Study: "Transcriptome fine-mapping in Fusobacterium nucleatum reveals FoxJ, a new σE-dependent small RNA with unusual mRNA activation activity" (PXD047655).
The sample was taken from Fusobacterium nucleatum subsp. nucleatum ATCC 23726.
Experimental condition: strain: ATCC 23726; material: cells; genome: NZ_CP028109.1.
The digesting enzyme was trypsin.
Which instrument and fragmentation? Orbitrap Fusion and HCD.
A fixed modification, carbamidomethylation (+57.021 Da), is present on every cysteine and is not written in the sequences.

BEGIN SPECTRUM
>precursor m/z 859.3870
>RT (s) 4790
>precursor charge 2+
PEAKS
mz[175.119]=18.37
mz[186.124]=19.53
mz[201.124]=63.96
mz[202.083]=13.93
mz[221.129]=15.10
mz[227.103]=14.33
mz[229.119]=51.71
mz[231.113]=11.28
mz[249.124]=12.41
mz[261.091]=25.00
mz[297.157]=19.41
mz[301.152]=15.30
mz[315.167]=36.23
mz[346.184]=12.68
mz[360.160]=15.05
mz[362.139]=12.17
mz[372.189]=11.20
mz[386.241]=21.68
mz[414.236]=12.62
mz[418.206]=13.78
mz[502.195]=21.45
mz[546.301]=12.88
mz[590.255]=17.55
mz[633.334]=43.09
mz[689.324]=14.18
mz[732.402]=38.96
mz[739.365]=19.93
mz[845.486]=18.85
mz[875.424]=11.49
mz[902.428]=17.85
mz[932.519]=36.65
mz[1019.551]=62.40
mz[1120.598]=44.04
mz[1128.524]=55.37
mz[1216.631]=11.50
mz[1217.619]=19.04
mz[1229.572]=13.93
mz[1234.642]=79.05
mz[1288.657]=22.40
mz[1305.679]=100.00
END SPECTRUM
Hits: {"DLMETPEYSQEFTK": "strong"}
Modifications: none
Formula: C75H112N16O28S
Explained intensity: 25%
Backbone bonds with an ion: 6 of 13
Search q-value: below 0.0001
Stretches of unproven order: D1-L2, P6-E7, S9-K14
Labelled peaks: a2 201.124; b2 229.119; b3 360.160; MET internal 362.139; b5 590.255; y6 739.365; y7 902.428; y9 1128.524; y10 1229.572
Probable co-eluting peptide: LSNVANTSSIVSSLGNR (2+, m/z 859.96): y1 175.119; b3 315.167; y3 346.184; b4 414.236; y5 546.301; y6 633.334; y7 732.402; y8 845.486; y9 932.519; y10 1019.551; y11 1120.598; y12 1234.642; y13 1305.679